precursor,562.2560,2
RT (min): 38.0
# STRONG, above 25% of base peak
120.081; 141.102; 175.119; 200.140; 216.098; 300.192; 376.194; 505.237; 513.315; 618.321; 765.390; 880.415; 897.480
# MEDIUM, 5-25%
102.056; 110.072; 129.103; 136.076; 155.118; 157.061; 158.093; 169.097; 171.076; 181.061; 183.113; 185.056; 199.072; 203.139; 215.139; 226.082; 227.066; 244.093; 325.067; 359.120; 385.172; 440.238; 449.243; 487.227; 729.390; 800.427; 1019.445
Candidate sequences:
1) NEDFLESNR [0.99]
Modifications: none | Chemical formula: C46H70N14O19 | Monoisotopic mass: 1122.4942 Da | Matched intensity: 39% | Bonds covered: 6 of 8 | Species: Equus caballus | Cleavage: one end was not made by the enzyme | Order not shown by the fragments: N1-E2, S7-N8
Fragment assignments:
175.119: y1 +R
376.194: y3 +SN
505.237: y4 +E
618.321: y5 +L
765.390: y6 +F
880.415: y7 +D
244.093: b2 +NE
359.120: b3 +D
158.093: y1-NH3
487.227: y4-H2O
226.082: b2-H2O
227.066: b2-NH3
216.098: a2
102.056: E immonium
120.081: F immonium

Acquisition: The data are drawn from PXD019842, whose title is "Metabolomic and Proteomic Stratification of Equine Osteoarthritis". This sample is of Equus caballus origin. Sample details: material: synovial fluid; extract: ProteoMiner depleted. The protein sample was treated with trypsin for digestion. Spectra were acquired on Q Exactive.